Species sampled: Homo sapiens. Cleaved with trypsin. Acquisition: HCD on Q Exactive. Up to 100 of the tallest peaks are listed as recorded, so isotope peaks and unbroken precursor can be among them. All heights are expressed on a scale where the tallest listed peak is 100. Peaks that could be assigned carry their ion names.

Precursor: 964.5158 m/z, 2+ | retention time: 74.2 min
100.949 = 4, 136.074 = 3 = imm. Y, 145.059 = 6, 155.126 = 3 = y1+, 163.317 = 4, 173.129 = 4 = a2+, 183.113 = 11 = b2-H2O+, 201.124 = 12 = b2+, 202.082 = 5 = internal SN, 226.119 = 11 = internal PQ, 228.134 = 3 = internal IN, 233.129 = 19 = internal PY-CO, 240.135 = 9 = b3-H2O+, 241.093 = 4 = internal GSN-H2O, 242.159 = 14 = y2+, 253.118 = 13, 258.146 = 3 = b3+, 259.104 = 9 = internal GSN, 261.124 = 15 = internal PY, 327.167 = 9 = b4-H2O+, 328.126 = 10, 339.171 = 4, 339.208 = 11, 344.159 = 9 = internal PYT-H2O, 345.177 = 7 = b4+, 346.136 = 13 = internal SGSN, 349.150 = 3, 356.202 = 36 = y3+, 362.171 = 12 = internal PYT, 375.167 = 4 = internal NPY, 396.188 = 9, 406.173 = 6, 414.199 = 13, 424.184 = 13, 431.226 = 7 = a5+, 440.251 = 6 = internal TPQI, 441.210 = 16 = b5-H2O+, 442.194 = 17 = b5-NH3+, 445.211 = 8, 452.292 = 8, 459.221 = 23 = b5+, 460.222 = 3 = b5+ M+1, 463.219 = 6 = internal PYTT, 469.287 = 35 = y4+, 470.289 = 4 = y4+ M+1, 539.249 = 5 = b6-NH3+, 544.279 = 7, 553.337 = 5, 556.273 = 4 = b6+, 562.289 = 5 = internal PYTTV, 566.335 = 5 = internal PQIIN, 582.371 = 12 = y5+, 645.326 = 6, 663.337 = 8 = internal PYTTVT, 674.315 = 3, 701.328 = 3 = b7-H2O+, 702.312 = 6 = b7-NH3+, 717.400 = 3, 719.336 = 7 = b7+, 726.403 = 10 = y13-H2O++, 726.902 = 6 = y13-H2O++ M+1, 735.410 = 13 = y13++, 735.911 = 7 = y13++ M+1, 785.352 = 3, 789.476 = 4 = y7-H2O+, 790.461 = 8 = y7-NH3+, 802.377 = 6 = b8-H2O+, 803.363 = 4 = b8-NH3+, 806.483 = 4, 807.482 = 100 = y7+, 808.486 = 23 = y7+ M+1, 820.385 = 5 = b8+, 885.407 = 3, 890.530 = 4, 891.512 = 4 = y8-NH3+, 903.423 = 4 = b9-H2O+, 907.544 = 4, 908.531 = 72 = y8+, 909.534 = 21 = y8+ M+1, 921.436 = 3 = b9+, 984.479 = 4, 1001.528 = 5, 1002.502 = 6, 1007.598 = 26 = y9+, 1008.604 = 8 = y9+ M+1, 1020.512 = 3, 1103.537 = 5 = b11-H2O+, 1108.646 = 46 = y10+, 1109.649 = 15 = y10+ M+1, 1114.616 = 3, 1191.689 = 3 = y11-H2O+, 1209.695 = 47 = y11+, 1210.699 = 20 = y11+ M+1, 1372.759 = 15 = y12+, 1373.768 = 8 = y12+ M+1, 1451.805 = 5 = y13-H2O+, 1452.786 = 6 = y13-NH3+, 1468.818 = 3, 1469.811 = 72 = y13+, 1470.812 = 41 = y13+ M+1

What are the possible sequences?
LSGSNPYTTVTPQIINSK[Label:13C(6)15N(2)], probability 0.99

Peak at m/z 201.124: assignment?
mz=201.124; ion=b2+; description=the first 2 residues (LS), charge 1+

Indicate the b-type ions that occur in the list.
b2, b3, b4, b5, b6, b7, b8 and b9.